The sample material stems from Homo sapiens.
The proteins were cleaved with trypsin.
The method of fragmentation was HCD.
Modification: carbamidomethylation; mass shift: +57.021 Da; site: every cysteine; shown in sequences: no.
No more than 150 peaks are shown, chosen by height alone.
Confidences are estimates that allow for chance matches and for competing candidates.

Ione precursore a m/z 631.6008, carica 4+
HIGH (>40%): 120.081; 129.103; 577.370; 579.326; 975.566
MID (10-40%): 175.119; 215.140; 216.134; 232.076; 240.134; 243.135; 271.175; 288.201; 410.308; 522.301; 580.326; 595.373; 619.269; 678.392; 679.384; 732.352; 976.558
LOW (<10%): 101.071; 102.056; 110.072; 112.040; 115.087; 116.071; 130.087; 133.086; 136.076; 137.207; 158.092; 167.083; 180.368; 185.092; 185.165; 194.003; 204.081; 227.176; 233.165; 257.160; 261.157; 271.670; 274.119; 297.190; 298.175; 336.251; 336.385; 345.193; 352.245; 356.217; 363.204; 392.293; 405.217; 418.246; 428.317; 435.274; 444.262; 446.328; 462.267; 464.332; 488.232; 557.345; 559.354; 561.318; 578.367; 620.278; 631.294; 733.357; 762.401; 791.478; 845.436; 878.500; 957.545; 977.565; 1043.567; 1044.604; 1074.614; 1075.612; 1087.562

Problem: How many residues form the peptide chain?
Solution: Residues: 22.

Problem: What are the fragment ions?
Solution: 175.119 (y1), 288.201 (y2), 435.274 (y3), 522.301 (y4), 579.326 (y5), 678.392 (y6), 791.478 (y7), 878.500 (y8), 975.566 (y9), 1074.614 (y10), 679.384 (y18^3+), 232.076 (b2), 488.232 (b4), 619.269 (b5), 732.352 (b6), 845.436 (b7), 1087.562 (b9), 158.092 (y1-NH3), 271.175 (y2-NH3), 418.246 (y3-NH3), 561.318 (y5-H2O), 957.545 (y9-H2O), 204.081 (a2), 167.083 (PS-H2O internal), 185.092 (PS internal), 215.140 (LE-CO internal), 216.134 (SK internal), 227.176 (IL internal), 243.135 (LE internal), 257.160 (QK internal), 298.175 (PSL internal), 345.193 (FSK-H2O internal), 356.217 (ILE internal), 363.204 (FSK internal), 101.071 (immonium Q), 102.056 (immonium E), 120.081 (immonium F), 580.326 (y5 M+1), 620.278 (b5 M+1), 733.357 (b6 M+1), 1075.612 (y10 M+1)

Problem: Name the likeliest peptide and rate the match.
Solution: ACQKMILELFSKVPSLVGSFIR (prob. 99%)

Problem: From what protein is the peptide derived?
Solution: Glutathione S-transferase omega-1 (GSTO1, P78417), residues 111 to 132.

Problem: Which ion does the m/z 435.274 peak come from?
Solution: That peak, m/z 435.274, is y3: the last 3 residues (FIR), charge 1+.